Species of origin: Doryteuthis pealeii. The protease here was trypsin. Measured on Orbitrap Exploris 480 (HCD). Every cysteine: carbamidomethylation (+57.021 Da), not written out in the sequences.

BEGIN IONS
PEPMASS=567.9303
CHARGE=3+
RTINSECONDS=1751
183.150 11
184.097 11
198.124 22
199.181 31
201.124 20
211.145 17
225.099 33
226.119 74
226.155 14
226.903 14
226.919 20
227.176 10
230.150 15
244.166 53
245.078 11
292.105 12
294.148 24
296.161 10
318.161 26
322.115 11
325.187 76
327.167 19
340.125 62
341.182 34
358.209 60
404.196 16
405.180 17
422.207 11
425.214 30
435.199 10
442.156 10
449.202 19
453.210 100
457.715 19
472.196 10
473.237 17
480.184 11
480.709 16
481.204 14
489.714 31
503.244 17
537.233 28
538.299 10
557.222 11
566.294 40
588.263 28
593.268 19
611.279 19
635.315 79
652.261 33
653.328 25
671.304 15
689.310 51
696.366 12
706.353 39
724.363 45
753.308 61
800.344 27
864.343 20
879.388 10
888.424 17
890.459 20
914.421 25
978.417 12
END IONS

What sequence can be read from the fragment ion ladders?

The precursor's neutral mass is 1700.769 Da, given m/z 567.9303 and charge 3+.

Take water plus a proton (19.018) as the start and read the y series from the C-terminus:
y2 294.148: +275.130 = a gap, perhaps F + Q, or K + M(+15.99)
y3 422.207: +128.059 = Q
y4 537.233: +115.026 = D
y5 652.261: +115.028 = D
y6 753.308: +101.047 = T
y8 978.417: +225.109 = a gap, perhaps P + Q
What remains between the final y ion and the whole peptide (MH+)? 723.36 = residues not identified by this step

b series, reading in from the N-terminus, initial value a proton (1.007):
b2 225.099: +224.092 = a gap, perhaps H + S
b3 340.125: +115.026 = D
b4 453.210: +113.085 = L/I
b5 566.294: +113.084 = L/I
b6 653.328: +87.034 = S
b7 724.363: +71.035 = A

So far the sequence reads <gap 224.092>DLLSA<gap 225.109>TDDQ<gap 275.130>, with masses in place of the unread parts. I and L are not distinguished.

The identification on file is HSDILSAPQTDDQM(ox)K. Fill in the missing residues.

224.092 = HS (calculated 224.091)
225.109 = PQ (calculated 225.111)
275.130 = M(ox)K (calculated 275.130)
The whole peptide comes to 1700.768 Da, against 1700.769 measured.

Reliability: 99%
Matched peaks: 198.12 is PQ-CO internal, 199.18 is IL-CO internal, 201.12 is LS internal, 225.10 is b2, 226.12 is PQ internal, 227.18 is IL internal, 230.15 is y2-CH4SO, 294.15 is y2, 318.16 is b6-H2O²⁺, 322.12 is b3-H2O, 327.17 is b6²⁺, 340.13 is b3, 358.21 is y3-CH4SO, 404.20 is y3-H2O, 405.18 is y3-NH3, 422.21 is y3, 425.21 is a4, 435.20 is b4-H2O, 453.21 is b4, 457.72 is y8-CH4SO²⁺, 473.24 is y4-CH4SO, 480.71 is y8-H2O²⁺, 481.20 is y8-NH3²⁺, 489.71 is y8²⁺, 537.23 is y4, 538.30 is a5, 557.22 is PQTDD internal, 566.29 is b5, 588.26 is y5-CH4SO, 635.32 is b6-H2O, 652.26 is y5, 653.33 is b6, 689.31 is y6-CH4SO, 696.37 is a7, 706.35 is b7-H2O, 724.36 is b7, 753.31 is y6, 864.34 is y7-NH3, 914.42 is y8-CH4SO, 978.42 is y8